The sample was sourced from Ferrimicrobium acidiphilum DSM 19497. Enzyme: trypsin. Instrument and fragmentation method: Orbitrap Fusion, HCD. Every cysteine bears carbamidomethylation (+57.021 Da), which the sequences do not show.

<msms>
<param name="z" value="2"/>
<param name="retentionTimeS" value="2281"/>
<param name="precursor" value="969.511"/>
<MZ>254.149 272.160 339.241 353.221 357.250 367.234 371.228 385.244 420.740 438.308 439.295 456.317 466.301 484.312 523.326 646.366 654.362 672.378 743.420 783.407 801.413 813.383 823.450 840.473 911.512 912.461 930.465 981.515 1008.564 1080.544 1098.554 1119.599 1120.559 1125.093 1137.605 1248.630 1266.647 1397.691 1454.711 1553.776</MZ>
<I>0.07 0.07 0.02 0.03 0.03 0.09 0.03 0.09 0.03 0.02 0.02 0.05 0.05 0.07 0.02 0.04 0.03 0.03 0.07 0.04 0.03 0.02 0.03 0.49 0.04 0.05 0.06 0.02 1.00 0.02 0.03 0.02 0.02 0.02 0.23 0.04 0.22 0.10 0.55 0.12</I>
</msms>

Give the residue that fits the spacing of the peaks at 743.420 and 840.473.
Gap 97.053: proline (P), residue mass 97.053.

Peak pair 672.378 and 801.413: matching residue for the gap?
Spacing 129.035 -> glutamate (E), residue mass 129.043.

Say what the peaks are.
646.366 → y6+
743.420 → y7+
840.473 → y8+
911.512 → y9+
1008.564 → y10+
1137.605 → y11+
1266.647 → y12+
1397.691 → y13+
1454.711 → y14+
1553.776 → y15+
272.160 → b3+
385.244 → b4+
484.312 → b5+
672.378 → b7+
801.413 → b8+
930.465 → b9+
1098.554 → b11+
823.450 → y8-NH3+
1119.599 → y11-H2O+
1248.630 → y12-H2O+
254.149 → b3-H2O+
367.234 → b4-H2O+
466.301 → b5-H2O+
523.326 → b6-H2O+
654.362 → b7-H2O+
783.407 → b8-H2O+
1080.544 → b11-H2O+
357.250 → a4+
456.317 → a5+
371.228 → int TLVG

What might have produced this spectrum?
GLTLVGMEEPAPPPGFVAR [confident]